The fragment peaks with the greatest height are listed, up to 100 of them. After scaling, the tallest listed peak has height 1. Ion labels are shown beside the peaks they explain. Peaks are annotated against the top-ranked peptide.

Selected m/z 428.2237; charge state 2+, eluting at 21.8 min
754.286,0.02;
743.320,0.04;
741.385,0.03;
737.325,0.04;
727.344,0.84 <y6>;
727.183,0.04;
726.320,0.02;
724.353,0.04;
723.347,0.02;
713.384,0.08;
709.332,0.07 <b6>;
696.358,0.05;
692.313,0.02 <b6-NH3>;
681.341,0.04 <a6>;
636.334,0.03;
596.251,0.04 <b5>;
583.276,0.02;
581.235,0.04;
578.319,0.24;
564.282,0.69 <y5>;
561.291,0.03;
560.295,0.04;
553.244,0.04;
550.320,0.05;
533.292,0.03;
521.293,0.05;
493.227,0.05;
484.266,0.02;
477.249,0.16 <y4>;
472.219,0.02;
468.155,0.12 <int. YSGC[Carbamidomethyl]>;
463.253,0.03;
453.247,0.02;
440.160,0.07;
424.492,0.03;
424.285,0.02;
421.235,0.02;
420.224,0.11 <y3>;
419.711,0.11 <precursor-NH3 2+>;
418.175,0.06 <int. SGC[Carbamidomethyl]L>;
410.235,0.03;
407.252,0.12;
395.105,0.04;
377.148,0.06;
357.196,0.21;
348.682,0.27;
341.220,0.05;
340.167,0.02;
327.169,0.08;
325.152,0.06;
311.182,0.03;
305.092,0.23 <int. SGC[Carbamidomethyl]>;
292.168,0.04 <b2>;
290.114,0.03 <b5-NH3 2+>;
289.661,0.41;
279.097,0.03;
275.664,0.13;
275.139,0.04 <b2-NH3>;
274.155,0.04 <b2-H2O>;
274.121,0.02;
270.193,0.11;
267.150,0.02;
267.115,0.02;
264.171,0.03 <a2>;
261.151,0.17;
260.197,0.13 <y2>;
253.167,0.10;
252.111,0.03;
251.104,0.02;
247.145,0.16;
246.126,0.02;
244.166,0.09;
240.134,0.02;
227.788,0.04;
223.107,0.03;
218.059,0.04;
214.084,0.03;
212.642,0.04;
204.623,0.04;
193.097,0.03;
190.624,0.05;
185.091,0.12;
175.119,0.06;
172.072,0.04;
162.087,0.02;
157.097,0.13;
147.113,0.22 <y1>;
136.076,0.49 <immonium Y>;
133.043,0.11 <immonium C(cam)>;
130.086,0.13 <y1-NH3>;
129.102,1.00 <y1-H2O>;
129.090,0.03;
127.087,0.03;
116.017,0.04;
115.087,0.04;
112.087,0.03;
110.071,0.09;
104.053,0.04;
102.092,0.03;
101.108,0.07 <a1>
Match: KYSGC[Carbamidomethyl]LK
Reliability: high
Chemical formula: C37H62N10O11S
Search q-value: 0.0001
Neutral mass: 854.433 Da

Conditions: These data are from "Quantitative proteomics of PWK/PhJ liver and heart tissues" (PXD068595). The sample analysed here came from Mus musculus. Study of the PWK/PhJ mouse as a model of diet-induced steatohepatitis with cardiac dysfunction. Male and female mice housed at thermoneutral or room temperature were fed chow or Western diet, and liver and heart tissues were profiled by label-free proteomics. Recorded for this sample: strain: PWK/PhJ; material: heart. Protease: trypsin. Recorded with HCD fragmentation (instrument: Orbitrap Exploris 480).